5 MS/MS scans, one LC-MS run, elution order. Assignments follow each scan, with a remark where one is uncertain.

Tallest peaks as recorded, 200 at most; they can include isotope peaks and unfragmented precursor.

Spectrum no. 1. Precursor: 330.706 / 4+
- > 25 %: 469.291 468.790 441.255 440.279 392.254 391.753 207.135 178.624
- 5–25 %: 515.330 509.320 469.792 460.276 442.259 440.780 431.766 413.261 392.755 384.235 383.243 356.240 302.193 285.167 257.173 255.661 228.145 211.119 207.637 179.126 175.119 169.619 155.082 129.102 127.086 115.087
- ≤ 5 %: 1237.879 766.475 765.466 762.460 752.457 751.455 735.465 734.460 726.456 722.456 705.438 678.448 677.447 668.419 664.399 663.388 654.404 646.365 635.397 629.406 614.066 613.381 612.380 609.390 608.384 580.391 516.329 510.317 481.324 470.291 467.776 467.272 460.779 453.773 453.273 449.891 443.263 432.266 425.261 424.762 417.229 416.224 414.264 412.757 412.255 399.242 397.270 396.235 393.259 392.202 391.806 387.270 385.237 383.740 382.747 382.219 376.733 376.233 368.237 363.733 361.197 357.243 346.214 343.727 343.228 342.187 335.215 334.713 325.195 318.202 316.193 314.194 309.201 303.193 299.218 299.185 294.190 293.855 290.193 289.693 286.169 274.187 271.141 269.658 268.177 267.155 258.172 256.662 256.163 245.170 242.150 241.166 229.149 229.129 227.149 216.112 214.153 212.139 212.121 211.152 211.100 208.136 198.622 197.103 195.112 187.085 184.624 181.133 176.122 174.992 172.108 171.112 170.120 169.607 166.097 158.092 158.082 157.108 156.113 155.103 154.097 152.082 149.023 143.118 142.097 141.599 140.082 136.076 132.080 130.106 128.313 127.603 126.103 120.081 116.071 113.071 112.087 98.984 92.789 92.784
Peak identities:
m/z 175.119: y1 +R
m/z 274.187: y2 +V
m/z 387.270: y3 +L
m/z 515.330: y5 +GA
m/z 343.228: y6++ +R(me)
m/z 391.753: y7++ +P
m/z 440.279: y8++ +P
m/z 293.855: y8+++
m/z 468.790: y9++ +G
m/z 228.145: b2 +GR(me)
m/z 285.167: b3 +G
m/z 384.235: b4 +V
m/z 441.255: b5 +G
m/z 269.658: b6++ +P
m/z 467.272: b10++
m/z 157.108: y1-H2O
m/z 158.092: y1-NH3
m/z 668.419: y6-NH3
m/z 334.713: y6-NH3++
m/z 765.466: y7-NH3
m/z 383.243: y7-NH3++
m/z 431.766: y8-NH3++
m/z 460.276: y9-NH3++
m/z 211.119: b2-NH3
m/z 267.155: b3-H2O
m/z 257.173: a3
m/z 356.240: a4
m/z 413.261: a5
m/z 127.086: internal GP-CO
m/z 155.082: internal GP
m/z 195.112: internal PP
m/z 242.150: internal GAL
m/z 268.177: internal PR(me)
m/z 325.195: internal PR(me)G
m/z 396.235: internal PR(me)GA
m/z 509.320: internal PR(me)GAL
m/z 608.384: internal PR(me)GALV
m/z 112.087: imm R-NH3
m/z 176.122: y1 13C
m/z 212.121: b2-NH3 13C
m/z 229.149: b2 13C
m/z 286.169: b3 13C
m/z 294.190: y8+++ 13C
m/z 335.215: y6-NH3++ 13C
m/z 357.243: a4 13C
m/z 385.237: b4 13C
m/z 392.254: y7++ 13C
m/z 392.755: y7++ 13C2
m/z 393.259: y7++ 13C3
m/z 414.264: a5 13C
m/z 432.266: y8-NH3++ 13C
m/z 440.780: y8++ 13C
m/z 442.259: b5 13C
m/z 443.263: b5 13C2
m/z 460.779: y9-NH3++ 13C
m/z 467.776: b10++ 13C
m/z 469.291: y9++ 13C
m/z 469.792: y9++ 13C2
m/z 470.291: y9++ 13C3
m/z 516.329: y5 13C
m/z 609.390: internal PR(me)GALV 13C
m/z 766.475: y7-NH3 13C
Ranked matches:
1. GR(me)GVGPPR(me)GALVR 90%
PTMs: methylation on R2 and methylation on R8
From protein: KH domain-containing, RNA-binding, signal transduction-associated protein 1 (KHDRBS1, Q07666)
Residues: 303-315
Taxon: Homo sapiens

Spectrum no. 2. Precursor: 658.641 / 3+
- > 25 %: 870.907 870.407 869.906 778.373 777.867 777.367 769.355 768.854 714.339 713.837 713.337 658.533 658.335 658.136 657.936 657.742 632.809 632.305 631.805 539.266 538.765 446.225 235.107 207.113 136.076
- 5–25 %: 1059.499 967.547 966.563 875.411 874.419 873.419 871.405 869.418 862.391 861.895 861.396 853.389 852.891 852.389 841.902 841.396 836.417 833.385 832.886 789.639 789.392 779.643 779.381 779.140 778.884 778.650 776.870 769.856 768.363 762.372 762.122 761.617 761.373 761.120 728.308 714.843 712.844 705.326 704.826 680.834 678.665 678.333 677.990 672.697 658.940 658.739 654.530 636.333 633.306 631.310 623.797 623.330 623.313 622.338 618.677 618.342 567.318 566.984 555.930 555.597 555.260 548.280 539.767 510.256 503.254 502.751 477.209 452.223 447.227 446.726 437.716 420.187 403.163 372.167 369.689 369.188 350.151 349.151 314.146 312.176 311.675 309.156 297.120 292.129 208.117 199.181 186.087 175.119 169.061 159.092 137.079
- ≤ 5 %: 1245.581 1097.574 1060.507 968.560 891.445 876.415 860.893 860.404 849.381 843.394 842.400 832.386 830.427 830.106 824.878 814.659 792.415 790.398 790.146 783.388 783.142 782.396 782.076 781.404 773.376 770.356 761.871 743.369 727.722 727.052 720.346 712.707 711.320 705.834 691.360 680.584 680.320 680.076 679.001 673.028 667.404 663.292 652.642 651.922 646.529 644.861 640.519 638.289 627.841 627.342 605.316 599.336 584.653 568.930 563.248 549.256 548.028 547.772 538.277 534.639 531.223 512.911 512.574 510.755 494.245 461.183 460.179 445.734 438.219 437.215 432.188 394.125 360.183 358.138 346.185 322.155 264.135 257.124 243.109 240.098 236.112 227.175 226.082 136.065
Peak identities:
m/z 175.119: y1 +R
m/z 452.223: y4 +GGY
m/z 777.867: y13++
m/z 841.902: y14++ +Q
m/z 870.407: y15++ +G
m/z 235.107: b2 +AY
m/z 292.129: b3 +G
m/z 420.187: b4 +Q
m/z 711.320: b6 +QY
m/z 875.411: y8-NH3
m/z 623.797: y11-NH3++
m/z 769.355: y13-NH3++
m/z 833.385: y14-NH3++
m/z 403.163: b4-NH3
m/z 531.223: b5-NH3
m/z 207.113: a2
m/z 264.135: a3
m/z 652.642: p-H2O+++
m/z 314.146: internal GQQ
m/z 349.151: internal YGQ
m/z 372.167: internal WGQ
m/z 477.209: internal YGQQ
m/z 555.260: internal P(ox)GNRGG
m/z 136.076: imm Y
m/z 159.092: imm W
m/z 137.079: imm Y 13C
m/z 208.117: a2 13C
m/z 236.112: b2 13C
m/z 769.856: y13-NH3++ 13C
m/z 770.356: y13-NH3++ 13C2
m/z 778.373: y13++ 13C
m/z 842.400: y14++ 13C
m/z 870.907: y15++ 13C
m/z 871.405: y15++ 13C2
m/z 876.415: y8-NH3 13C
Ranked matches:
1. AYGQQYWGQP(ox)GNRGGYR 35%

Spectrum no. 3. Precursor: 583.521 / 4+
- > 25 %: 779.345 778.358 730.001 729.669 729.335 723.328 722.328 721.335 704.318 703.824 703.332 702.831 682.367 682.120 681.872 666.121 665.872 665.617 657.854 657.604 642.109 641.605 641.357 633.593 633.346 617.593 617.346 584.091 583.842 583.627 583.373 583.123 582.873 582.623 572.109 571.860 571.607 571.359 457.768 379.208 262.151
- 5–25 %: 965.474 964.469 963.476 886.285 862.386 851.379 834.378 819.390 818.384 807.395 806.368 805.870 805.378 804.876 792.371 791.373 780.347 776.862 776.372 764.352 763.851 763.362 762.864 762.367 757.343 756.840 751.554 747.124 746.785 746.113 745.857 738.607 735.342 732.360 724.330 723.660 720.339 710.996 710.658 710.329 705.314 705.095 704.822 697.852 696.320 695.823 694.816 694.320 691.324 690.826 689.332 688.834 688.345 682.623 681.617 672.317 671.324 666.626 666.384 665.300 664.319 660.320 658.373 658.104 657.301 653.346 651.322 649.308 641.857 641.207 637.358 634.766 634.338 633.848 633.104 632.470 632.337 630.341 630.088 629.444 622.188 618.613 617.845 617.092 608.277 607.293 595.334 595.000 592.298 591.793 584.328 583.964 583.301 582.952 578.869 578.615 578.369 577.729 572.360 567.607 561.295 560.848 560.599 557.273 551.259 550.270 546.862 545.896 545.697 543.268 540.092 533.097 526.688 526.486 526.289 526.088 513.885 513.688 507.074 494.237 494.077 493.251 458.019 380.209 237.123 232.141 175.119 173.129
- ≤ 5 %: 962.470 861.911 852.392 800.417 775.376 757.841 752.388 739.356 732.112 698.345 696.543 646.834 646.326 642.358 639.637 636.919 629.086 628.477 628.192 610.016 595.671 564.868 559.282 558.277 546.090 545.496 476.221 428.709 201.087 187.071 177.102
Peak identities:
m/z 175.119: y1 +R
m/z 232.141: y2 +G
m/z 379.208: y3 +F
m/z 493.251: y4 +N
m/z 550.270: y5 +G
m/z 607.293: y6 +G
m/z 664.319: y7 +G
m/z 721.335: y8 +G
m/z 778.358: y9 +G
m/z 757.343: y16++
m/z 557.273: b7
m/z 671.324: b8 +N
m/z 818.384: b9 +F
m/z 703.824: b15++
m/z 805.870: b17++ +FG
m/z 834.378: b18++ +G
m/z 476.221: y4-NH3
m/z 380.209: y3 13C
m/z 757.841: y16++ 13C
m/z 806.368: b17++ 13C
m/z 819.390: b9 13C
Ranked matches:
1. GR(me2)GGGSGNFM(ox)GRGGNFGGGGGNFGR 35%

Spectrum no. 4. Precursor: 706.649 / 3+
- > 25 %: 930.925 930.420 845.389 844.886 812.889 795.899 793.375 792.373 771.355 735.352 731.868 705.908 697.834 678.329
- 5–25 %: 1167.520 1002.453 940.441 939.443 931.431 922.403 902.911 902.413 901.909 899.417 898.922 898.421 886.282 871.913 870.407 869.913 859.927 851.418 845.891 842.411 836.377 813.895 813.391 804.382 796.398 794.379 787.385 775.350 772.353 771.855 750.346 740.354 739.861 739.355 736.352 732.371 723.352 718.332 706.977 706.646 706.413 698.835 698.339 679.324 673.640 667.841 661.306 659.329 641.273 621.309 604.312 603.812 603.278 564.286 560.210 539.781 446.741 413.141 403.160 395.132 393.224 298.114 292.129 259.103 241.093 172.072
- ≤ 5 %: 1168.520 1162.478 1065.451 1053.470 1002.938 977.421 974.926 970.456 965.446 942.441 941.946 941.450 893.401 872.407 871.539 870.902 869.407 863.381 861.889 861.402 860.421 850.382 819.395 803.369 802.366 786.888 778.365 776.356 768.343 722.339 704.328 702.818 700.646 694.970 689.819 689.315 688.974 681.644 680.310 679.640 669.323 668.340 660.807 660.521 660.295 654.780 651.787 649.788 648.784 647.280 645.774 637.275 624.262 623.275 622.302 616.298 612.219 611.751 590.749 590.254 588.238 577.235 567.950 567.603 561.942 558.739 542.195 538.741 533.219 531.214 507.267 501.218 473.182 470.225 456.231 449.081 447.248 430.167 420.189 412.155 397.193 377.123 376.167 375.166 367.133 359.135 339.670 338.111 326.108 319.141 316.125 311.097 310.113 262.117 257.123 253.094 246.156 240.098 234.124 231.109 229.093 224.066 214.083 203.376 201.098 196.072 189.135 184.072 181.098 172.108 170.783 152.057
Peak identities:
m/z 189.135: y1 +R(me)
m/z 246.156: y2 +G
m/z 393.224: y3 +F
m/z 507.267: y4 +N
m/z 564.286: y5 +G
m/z 621.309: y6 +G
m/z 678.329: y7 +G
m/z 339.670: y7++
m/z 735.352: y8 +G
m/z 792.373: y9 +G
m/z 939.443: y10 +F
m/z 470.225: y10++
m/z 1167.520: y13 +GGN
m/z 669.323: y14++ +R(me)
m/z 697.834: y15++ +G
m/z 771.355: y16++ +M(ox)
m/z 844.886: y17++ +F
m/z 901.909: y18++ +N
m/z 930.420: y19++ +G
m/z 1002.453: y21++ +GS
m/z 172.072: b3 +GGG
m/z 259.103: b4 +S
m/z 316.125: b5 +G
m/z 430.167: b6 +N
m/z 577.235: b7 +F
m/z 1065.451: b12
m/z 590.254: b13++ +N
m/z 172.108: y1-NH3
m/z 661.306: y7-NH3
m/z 718.332: y8-NH3
m/z 775.350: y9-NH3
m/z 660.807: y14-NH3++
m/z 739.355: y16-CH4SO++
m/z 812.889: y17-CH4SO++
m/z 836.377: y17-NH3++
m/z 869.913: y18-CH4SO++
m/z 893.401: y18-NH3++
m/z 898.421: y19-CH4SO++
m/z 241.093: b4-H2O
m/z 298.114: b5-H2O
m/z 412.155: b6-H2O
m/z 413.141: b6-NH3
m/z 560.210: b7-NH3
m/z 1162.478: b13-NH3
m/z 654.780: b14-H2O++
m/z 231.109: a4
m/z 700.646: p-H2O+++
m/z 706.646: p+++
m/z 229.093: internal GGN
m/z 234.124: internal NF-CO
m/z 262.117: internal NF
m/z 319.141: internal GNF
m/z 698.339: y15++ 13C
m/z 698.835: y15++ 13C2
m/z 706.977: p+++ 13C
m/z 736.352: y8 13C
m/z 739.861: y16-CH4SO++ 13C
m/z 771.855: y16++ 13C
m/z 772.353: y16++ 13C2
m/z 776.356: y9-NH3 13C
m/z 793.375: y9 13C
m/z 794.379: y9 13C2
m/z 813.391: y17-CH4SO++ 13C
m/z 813.895: y17-CH4SO++ 13C2
m/z 845.389: y17++ 13C
m/z 845.891: y17++ 13C2
m/z 870.407: y18-CH4SO++ 13C
m/z 870.902: y18-CH4SO++ 13C2
m/z 898.922: y19-CH4SO++ 13C
m/z 899.417: y19-CH4SO++ 13C2
m/z 902.413: y18++ 13C
m/z 902.911: y18++ 13C2
m/z 930.925: y19++ 13C
m/z 931.431: y19++ 13C2
m/z 940.441: y10 13C
m/z 941.450: y10 13C2
m/z 1168.520: y13 13C
Ranked matches:
1. GGGSGNFM(ox)GR(me)GGNFGGGGGNFGR(me) 90%
PTMs: oxidation on M8, methylation on R10 and methylation on R23
From protein: Heterogeneous nuclear ribonucleoprotein A3 (HNRNPA3, P51991)
Residues: 217-239
Taxon: Homo sapiens

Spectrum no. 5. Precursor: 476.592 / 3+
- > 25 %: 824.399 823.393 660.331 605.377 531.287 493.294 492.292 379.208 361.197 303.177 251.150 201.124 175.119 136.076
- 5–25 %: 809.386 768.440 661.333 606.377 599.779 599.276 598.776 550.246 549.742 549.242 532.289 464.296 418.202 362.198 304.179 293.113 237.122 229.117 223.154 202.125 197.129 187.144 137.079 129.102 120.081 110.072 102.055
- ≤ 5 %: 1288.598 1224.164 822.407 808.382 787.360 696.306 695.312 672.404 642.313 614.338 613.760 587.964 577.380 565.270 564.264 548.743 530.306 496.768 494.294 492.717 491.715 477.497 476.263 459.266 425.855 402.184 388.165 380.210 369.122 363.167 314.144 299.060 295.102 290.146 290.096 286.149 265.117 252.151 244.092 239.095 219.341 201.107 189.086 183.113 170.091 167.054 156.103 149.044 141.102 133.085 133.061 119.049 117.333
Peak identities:
m/z 175.119: y1 +R
m/z 303.177: y2 +Q
m/z 418.202: y3 +N(deam)
m/z 531.287: y4 +I
m/z 660.331: y5 +E
m/z 823.393: y6 +Y
m/z 251.150: b2 +HL
m/z 379.208: b3 +Q
m/z 492.292: b4 +I
m/z 605.377: b5 +I
m/z 768.440: b6 +Y
m/z 286.149: y2-NH3
m/z 361.197: b3-H2O
m/z 223.154: a2
m/z 464.296: a4
m/z 577.380: a5
m/z 201.124: internal IN(deam)-CO
m/z 229.117: internal IN(deam)
m/z 244.092: internal N(deam)Q
m/z 265.117: internal YE-CO
m/z 293.113: internal YE
m/z 102.055: imm E
m/z 110.072: imm H
m/z 136.076: imm Y
m/z 137.079: imm Y 13C
m/z 202.125: internal IN(deam)-CO 13C
m/z 252.151: b2 13C
m/z 304.179: y2 13C
m/z 362.198: b3-H2O 13C
m/z 380.210: b3 13C
m/z 493.294: b4 13C
m/z 494.294: b4 13C2
m/z 532.289: y4 13C
m/z 606.377: b5 13C
m/z 661.333: y5 13C
m/z 824.399: y6 13C
Ranked matches:
1. HLQIIYEIN(deam)QR 99%
PTMs: deamidation on N9

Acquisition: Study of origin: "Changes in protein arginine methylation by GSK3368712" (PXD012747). This sample is of Homo sapiens origin. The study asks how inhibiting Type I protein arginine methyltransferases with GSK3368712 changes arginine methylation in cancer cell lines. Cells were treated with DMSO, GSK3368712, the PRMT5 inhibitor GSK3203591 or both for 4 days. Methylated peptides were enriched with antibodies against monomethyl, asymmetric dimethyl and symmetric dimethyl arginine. The enzyme used for digestion was trypsin. Fragmentation type: HCD.